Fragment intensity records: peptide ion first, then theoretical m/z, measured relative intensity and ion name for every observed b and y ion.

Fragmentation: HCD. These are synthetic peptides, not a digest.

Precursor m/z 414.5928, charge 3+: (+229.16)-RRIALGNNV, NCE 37
118.086:1200 = y1
232.129:100 = y2
271.690:500 = b2^2
363.750:700 = b4^2
386.271:200 = b1
420.292:600 = b5^2
448.803:3201 = b6^2
505.825:10000 = b7^2
562.846:3101 = b8^2

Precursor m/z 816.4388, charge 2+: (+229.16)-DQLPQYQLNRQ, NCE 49
147.076:600 = y1
303.178:300 = y2
345.197:10000 = b1
417.220:200 = y3
473.256:6499 = b2
530.305:200 = y4
586.340:2600 = b3
683.393:200 = b4
811.451:500 = b5
821.426:100 = y6
1046.538:100 = y8

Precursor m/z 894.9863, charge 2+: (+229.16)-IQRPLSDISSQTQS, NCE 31
106.050:100 = y1
234.108:2300 = y2
335.156:2500 = y3
343.254:2400 = b1
463.215:500 = y4
471.313:1500 = b2
520.309:10000 = b7^2
550.247:400 = y5
576.851:1400 = b8^2
620.367:1400 = b9^2
627.414:2200 = b3
637.279:300 = y6
663.883:1801 = b10^2
727.912:7100 = b11^2
750.363:900 = y7
778.436:6802 = b12^2
837.551:500 = b5
842.465:9302 = b13^2
924.583:400 = b6
1039.610:3601 = b7
1152.694:1000 = b8
1162.559:400 = y11
1239.726:800 = b9
1318.660:200 = y12
1326.758:600 = b10
1446.718:300 = y13
1454.816:1000 = b11
1555.864:500 = b12

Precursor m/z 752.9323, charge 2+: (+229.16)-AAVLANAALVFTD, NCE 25
235.092:3915 = y2
382.161:4782 = y3
471.313:870 = b3
481.229:870 = y4
584.397:870 = b4
655.434:1304 = b5
769.477:1304 = b6
840.514:2174 = b7
911.551:10000 = b8
1024.635:8259 = b9
1123.704:6523 = b10

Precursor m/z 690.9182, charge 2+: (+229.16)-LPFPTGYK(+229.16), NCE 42
343.254:10000 = b1
376.276:4500 = y1
397.734:1000 = y5^2
440.307:1500 = b2
471.268:200 = y6^2
539.339:1700 = y2
587.375:1500 = b3
596.361:4099 = y3
697.408:2400 = y4
785.476:100 = b5
794.461:8101 = y5
842.497:100 = b6
941.529:1200 = y6
1038.582:2600 = y7

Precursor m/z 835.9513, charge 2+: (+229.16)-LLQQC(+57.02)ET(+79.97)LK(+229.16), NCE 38
343.254:10000 = b1
376.276:7202 = y1
456.338:6001 = b2
489.360:5601 = y2
584.397:4900 = b3
712.456:2700 = b4
872.486:900 = b5
1001.529:1700 = b6

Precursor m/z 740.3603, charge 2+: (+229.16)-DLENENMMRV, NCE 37
274.187:1000 = y2
345.197:8701 = b1
405.228:900 = y3
458.281:2900 = b2
536.268:1000 = y4
587.324:4800 = b3
650.311:3201 = y5
681.821:3701 = b9^2
701.367:4199 = b4
779.354:1200 = y6
830.409:6201 = b5
893.397:2700 = y7
944.452:10000 = b6
1022.439:1899 = y8
1075.493:3401 = b7
1135.523:6899 = y9
1206.533:1200 = b8

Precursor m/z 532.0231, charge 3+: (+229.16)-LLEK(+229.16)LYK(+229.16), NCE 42
343.254:10000 = b1
376.276:7598 = y1
456.338:3701 = b2
471.823:2900 = b4^2
505.344:3101 = y4^2
528.365:2300 = b5^2
539.339:6499 = y2
569.865:2000 = y5^2
585.381:3799 = b3
609.897:1400 = b6^2
626.407:4500 = y6^2
652.423:3401 = y3
942.639:300 = b4
1009.681:200 = y4
1055.723:200 = b5
1138.724:100 = y5
1251.808:200 = y6

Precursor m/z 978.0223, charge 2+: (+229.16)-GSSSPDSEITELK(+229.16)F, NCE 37
374.224:2800 = b2
461.256:5098 = b3
523.344:6201 = y2
548.288:7700 = b4
636.428:4299 = y3
760.367:10000 = b6
765.471:1700 = y4
847.399:800 = b7
866.518:2800 = y5
895.483:1100 = b13^2
976.442:3000 = b8
1089.526:1100 = b9
1190.574:700 = b10
1195.677:2000 = y8
1319.616:700 = b11
1407.757:600 = y10